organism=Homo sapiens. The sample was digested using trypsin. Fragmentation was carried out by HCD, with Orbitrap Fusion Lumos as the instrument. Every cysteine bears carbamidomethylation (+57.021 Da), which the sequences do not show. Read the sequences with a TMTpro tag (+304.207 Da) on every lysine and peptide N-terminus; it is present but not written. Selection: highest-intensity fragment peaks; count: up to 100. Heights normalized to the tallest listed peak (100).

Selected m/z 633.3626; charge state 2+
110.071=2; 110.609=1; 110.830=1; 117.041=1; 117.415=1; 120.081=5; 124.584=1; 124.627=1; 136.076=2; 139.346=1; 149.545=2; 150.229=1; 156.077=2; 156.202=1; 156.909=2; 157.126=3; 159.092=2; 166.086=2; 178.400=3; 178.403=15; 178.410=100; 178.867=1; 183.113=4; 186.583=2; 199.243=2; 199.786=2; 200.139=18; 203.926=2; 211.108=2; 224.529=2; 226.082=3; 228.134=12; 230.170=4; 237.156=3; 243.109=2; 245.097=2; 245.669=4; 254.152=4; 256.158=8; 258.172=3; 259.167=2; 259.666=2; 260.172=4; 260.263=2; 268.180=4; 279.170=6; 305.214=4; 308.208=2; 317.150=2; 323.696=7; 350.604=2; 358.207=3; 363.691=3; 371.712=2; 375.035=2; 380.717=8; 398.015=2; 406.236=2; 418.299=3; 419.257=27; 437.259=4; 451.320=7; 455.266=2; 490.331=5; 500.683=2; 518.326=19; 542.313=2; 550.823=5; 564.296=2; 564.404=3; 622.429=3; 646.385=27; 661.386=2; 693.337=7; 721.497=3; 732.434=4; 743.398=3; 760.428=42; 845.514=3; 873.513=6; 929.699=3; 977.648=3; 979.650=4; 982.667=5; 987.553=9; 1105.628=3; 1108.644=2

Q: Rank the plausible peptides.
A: NVQNINLF
ID confidence: very high

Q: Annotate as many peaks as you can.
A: 166.09 [y1+ +F], 279.17 [y2+ +L], 419.26 [b1+ +N], 518.33 [b2+ +V], 646.39 [b3+ +Q], 760.43 [b4+ +N], 873.51 [b5+ +I], 987.55 [b6+ +N], 743.40 [b4-NH3+], 490.33 [a2+], 732.43 [a4+], 845.51 [a5+], 120.08 [imm. F], 305.21 [intact tag]

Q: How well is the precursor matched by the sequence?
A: The deviation from the calculated m/z of 633.3623 is +0.5 ppm.

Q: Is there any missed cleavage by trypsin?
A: Zero missed sites.